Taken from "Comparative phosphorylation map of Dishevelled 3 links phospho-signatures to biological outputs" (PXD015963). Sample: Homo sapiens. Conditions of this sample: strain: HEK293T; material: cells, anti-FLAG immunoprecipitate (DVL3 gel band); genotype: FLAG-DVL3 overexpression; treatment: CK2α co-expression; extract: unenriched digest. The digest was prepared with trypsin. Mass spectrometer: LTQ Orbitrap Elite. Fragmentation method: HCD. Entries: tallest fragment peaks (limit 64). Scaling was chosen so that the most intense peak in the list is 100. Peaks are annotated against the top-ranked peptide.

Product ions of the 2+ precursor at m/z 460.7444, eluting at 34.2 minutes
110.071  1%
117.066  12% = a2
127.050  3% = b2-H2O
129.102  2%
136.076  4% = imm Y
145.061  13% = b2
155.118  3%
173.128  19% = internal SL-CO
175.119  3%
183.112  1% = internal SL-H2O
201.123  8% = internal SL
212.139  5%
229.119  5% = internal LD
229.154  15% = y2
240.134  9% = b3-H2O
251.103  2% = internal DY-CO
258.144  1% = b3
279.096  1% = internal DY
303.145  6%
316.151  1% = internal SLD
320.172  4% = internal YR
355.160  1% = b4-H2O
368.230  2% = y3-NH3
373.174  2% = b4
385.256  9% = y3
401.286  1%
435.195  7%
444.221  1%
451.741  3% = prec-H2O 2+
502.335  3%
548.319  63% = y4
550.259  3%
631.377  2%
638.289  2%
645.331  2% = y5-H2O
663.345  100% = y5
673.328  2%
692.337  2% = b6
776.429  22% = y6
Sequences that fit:
* GSLDYRPL	99%
Chemical formula: C41H65N11O13
Precursor error: -2.3 ppm
Bonds covered: 5 of 7
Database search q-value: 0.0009
Precursor neutral mass: 919.474 Da
Peptide ends: one end was not made by the enzyme
Order not fixed by the main ion series: G1-S2, P7-L8